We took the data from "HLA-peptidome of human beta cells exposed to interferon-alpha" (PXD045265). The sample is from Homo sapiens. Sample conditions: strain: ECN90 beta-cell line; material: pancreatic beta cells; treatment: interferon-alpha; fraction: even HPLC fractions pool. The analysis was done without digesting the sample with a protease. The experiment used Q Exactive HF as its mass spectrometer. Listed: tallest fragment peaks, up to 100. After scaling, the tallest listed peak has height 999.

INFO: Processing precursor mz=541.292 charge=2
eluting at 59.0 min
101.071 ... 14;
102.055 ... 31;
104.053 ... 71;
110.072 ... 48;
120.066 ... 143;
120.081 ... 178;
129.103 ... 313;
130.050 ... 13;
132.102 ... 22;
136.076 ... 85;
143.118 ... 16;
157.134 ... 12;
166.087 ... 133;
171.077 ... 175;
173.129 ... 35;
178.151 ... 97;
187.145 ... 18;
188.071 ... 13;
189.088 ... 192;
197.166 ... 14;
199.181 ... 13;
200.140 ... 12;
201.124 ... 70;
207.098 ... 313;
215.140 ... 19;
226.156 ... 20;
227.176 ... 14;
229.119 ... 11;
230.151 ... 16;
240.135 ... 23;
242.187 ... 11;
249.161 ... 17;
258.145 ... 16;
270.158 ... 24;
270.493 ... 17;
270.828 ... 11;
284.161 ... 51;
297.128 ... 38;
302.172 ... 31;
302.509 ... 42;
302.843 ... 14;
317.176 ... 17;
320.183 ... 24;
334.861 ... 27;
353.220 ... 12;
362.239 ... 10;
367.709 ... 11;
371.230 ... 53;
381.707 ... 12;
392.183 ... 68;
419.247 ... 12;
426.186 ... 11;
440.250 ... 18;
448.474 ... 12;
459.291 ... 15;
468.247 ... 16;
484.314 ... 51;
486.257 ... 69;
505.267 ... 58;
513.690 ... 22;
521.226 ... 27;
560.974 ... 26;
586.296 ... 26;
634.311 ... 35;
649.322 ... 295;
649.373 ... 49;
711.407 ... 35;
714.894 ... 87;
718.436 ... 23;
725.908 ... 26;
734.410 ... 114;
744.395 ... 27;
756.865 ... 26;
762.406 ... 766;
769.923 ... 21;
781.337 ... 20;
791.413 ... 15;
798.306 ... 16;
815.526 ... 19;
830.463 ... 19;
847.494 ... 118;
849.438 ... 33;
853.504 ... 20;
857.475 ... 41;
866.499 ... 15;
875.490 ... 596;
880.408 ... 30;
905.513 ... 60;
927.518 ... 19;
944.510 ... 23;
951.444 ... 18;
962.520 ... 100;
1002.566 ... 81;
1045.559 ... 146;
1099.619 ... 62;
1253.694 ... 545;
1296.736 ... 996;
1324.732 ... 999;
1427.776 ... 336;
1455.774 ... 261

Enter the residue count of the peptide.
The peptide has 9 residues.

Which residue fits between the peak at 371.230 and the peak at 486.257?
The interval measures 115.027 and matches aspartate (D), residue mass 115.027.

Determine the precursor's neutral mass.
Multiplying (m/z − 1.00728) by 2 gives a neutral mass of 1080.569 Da.

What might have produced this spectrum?
KEIDYILST - 99%

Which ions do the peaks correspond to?
102.055 y1-H2O, 120.066 y1, 136.076 imm(Y), 189.088 y2-H2O, 207.098 y2, 230.151 a2, 240.135 b2-H2O, 258.145 b2, 302.172 y3-H2O, 320.183 y3, 353.220 b3-H2O, 371.230 b3, 381.707 b6^2, 392.183 internal IDY, 468.247 b4-H2O, 486.257 b4, 505.267 internal IDYI, 521.226 internal EIDY, 649.322 b5, 734.410 a6, 744.395 b6-H2O, 762.406 b6, 847.494 a7, 857.475 b7-H2O, 875.490 b7, 944.510 b8-H2O, 962.520 b8

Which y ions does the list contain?
y1, y2 and y3.